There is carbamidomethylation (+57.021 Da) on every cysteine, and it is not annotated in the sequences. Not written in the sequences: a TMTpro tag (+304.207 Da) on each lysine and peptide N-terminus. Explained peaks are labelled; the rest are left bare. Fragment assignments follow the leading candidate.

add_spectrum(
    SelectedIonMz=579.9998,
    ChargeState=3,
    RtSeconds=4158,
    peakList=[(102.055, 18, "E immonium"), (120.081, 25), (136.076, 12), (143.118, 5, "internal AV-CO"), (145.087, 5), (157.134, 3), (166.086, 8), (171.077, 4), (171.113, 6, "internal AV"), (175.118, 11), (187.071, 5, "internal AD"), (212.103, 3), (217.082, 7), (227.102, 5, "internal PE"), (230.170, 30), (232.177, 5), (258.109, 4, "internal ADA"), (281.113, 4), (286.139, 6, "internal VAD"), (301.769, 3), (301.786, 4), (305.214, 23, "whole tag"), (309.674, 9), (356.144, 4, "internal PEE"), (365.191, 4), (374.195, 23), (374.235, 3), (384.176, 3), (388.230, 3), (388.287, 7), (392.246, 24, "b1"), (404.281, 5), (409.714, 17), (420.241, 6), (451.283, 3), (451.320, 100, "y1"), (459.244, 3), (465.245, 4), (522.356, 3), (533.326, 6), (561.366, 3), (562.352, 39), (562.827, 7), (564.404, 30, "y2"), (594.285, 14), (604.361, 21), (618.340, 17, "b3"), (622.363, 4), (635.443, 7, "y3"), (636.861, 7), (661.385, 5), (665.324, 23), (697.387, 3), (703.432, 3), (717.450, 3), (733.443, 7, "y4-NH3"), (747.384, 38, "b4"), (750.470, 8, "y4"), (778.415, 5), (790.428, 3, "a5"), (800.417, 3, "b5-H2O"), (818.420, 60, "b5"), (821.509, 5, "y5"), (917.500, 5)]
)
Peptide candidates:
1) SPEEAVADAIK	firm
Elemental formula: C64[13C]14H130N14[15N]4O25; Theoretical neutral mass: 1736.9806 Da; Mass error: -1.7 ppm; Measured neutral mass: 1736.978 Da; Stretches of unproven order: P2-E3

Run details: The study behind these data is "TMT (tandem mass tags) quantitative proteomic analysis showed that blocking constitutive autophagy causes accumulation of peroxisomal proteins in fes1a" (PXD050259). The sample derives from Arabidopsis thaliana. The study asks how autophagy contributes to acquired thermotolerance in Arabidopsis lacking the HSP70 co-chaperone FES1a. atg7 and atg7 fes1a seedlings were heat-acclimated, exposed to lethal heat stress and allowed to recover for 24 h, with unstressed seedlings as controls, in three biological replicates. Proteomes were compared by TMT quantitative proteomics. Recorded for this sample: material: seedlings; medium: MS solid medium. Proteins were digested with trypsin. Note that the data were acquired on Q Exactive HF with HCD fragmentation.